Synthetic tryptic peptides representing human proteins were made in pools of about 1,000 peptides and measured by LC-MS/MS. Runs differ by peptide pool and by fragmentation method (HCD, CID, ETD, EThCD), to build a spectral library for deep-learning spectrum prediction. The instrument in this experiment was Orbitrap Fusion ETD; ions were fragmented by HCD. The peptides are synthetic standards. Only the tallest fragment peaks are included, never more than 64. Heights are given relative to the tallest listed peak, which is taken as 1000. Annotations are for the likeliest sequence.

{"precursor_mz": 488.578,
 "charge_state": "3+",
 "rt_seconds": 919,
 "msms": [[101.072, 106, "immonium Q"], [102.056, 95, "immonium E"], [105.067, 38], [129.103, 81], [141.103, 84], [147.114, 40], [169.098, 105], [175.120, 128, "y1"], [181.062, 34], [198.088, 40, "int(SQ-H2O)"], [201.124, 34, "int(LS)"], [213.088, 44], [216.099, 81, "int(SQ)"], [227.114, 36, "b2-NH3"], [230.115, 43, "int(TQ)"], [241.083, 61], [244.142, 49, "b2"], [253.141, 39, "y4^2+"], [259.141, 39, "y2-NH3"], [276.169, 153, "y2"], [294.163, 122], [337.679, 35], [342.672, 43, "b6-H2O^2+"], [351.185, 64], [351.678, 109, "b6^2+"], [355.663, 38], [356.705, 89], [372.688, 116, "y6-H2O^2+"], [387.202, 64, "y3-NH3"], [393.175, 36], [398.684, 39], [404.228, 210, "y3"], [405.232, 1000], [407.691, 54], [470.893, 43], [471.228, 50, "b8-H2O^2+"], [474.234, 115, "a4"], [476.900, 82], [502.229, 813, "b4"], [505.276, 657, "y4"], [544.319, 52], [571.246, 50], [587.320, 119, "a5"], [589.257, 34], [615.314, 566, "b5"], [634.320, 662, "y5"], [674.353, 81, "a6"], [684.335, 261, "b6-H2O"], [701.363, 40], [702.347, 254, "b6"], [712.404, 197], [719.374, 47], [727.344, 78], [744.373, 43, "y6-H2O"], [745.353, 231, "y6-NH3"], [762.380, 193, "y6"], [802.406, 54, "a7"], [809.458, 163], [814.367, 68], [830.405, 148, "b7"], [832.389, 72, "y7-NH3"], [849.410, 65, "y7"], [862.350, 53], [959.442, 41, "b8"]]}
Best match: SREELSQETQTR (0.99)
Mods: none | Calculated monoisotopic mass: 1462.7012 Da | Matched intensity: 67% | Measured neutral mass: 1462.712 Da | Order taken from the database: S1-R2